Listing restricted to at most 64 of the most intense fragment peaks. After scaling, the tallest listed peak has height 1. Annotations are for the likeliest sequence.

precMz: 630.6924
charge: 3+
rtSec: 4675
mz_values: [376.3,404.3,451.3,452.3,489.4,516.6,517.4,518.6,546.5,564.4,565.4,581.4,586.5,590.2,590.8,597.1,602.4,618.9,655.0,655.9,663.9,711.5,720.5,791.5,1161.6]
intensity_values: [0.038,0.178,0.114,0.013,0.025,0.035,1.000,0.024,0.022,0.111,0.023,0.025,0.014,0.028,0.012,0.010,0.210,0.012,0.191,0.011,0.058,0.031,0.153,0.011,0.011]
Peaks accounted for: 451.3 y1 +K[TMTpro]; 564.4 y2 +L; 711.5 y3 +F; 376.3 b1 +[TMTpro]-A; 791.5 b6; 489.4 b7++ +W; 590.2 b9++ +DS; 720.5 b11++ +FL; 581.4 b9-H2O++; 655.0 b10-H2O++; 452.3 y1 isotope; 565.4 y2 isotope
Sequence: [TMTpro]-AVATGSWDSFLK[TMTpro], fairly confident
Elemental formula: C75[13C]14H138N16[15N]4O24
Backbone bonds with an ion: 6 of 11
Precursor neutral mass: 1889.055 Da
Peptide ends: one end was not made by the enzyme

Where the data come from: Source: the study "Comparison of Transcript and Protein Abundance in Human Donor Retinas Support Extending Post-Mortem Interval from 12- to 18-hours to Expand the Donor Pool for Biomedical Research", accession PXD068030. The sample originates from Homo sapiens. Sample details: material: retina (macular punch inferior to fovea); mixed in multiplex: post-mortem interval 12 h and 18 h, 7 donors; fraction: high pH fraction 32% acetonitrile. The peptides result from digestion with trypsin. Which instrument and fragmentation? Orbitrap Eclipse and CID. The fragment scans are low resolution (about ±0.5 m/z).